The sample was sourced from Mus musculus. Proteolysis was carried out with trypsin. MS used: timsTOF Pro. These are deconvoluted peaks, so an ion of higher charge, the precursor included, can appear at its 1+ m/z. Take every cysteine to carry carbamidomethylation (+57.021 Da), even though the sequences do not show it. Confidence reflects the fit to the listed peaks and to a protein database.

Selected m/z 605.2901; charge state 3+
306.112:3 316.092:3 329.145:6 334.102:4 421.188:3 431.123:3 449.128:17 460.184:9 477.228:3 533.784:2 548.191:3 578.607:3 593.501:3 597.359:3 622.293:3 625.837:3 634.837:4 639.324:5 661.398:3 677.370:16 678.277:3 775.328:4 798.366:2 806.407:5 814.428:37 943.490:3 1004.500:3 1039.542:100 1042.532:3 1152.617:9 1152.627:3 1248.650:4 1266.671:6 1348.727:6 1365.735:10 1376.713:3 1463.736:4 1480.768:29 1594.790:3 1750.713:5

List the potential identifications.
DSMDVNIPQHANVAFR
Posterior probability: 0.99

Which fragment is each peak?
m/z 306.112: a3
m/z 316.092: b3-H2O
m/z 329.145: internal DVN
m/z 334.102: b3
m/z 431.123: b4-H2O
m/z 449.128: b4
m/z 460.184: internal MDVN
m/z 548.191: b5
m/z 677.370: y6
m/z 775.328: b7
m/z 806.407: y14^2+
m/z 814.428: y7
m/z 1039.542: y9
m/z 1152.627: y10
m/z 1266.671: y11
m/z 1348.727: y12-NH3
m/z 1365.735: y12
m/z 1463.736: y13-NH3
m/z 1480.768: y13
m/z 1594.790: y14-NH3

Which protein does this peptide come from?
Thioredoxin domain-containing protein 16 (Txndc16, Q7TN22), residues 310 to 325.

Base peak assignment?
Peak m/z 1039.542 -> y9: the last 9 residues (PQHANVAFR), charge 1+.

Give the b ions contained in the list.
b3, b4, b5 and b7.

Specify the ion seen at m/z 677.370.
Peak at m/z 677.370, assigned y6: the last 6 residues (ANVAFR), charge 1+.